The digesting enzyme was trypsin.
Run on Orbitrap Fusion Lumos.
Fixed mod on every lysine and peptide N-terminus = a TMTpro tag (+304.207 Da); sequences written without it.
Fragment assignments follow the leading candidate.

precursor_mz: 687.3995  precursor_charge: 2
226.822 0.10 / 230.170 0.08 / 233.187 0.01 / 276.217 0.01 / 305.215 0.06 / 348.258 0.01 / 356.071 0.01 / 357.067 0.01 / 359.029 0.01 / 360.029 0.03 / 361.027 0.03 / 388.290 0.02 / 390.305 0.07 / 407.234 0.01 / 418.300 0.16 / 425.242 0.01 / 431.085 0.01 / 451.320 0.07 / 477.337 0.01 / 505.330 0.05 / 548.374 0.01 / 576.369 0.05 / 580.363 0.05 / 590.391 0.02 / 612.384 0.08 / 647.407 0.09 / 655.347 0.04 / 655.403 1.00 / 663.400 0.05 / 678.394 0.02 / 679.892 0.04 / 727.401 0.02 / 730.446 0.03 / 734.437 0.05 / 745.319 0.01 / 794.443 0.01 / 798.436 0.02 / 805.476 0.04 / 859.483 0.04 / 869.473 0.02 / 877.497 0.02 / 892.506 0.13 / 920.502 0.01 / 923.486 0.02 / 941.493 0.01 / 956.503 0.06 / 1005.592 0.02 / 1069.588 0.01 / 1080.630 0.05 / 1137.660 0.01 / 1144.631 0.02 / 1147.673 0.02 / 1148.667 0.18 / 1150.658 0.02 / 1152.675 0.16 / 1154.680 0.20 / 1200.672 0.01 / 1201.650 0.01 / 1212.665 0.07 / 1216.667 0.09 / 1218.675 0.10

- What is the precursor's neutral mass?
  Taking the proton mass 1.00728 off the m/z and then multiplying by 2 gives 1372.784 Da.

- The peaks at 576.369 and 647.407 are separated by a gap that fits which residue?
  Spacing 71.038 -> alanine (A), residue mass 71.037.

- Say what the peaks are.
  305.215 = whole tag; 390.305 = a_1; 418.300 = b_1; 451.320 = y_1; 477.337 = a_2; 505.330 = b_2; 548.374 = a_3; 576.369 = b_3; 580.363 = y_2; 647.407 = b_4; 655.403 = p-CH4SO++; 663.400 = y_3-CH4SO; 678.394 = p-H2O++; 727.401 = y_3; 730.446 = b_5-CH4SO; 734.437 = y_4-CH4SO; 794.443 = b_5; 798.436 = y_4; 805.476 = y_5-CH4SO; 859.483 = b_6-CH4SO; 869.473 = y_5; 892.506 = y_6-CH4SO; 923.486 = b_6; 956.503 = y_6

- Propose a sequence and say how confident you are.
  ISAAM(ox)EK
Probability correct: 99%
Alternatives: n/a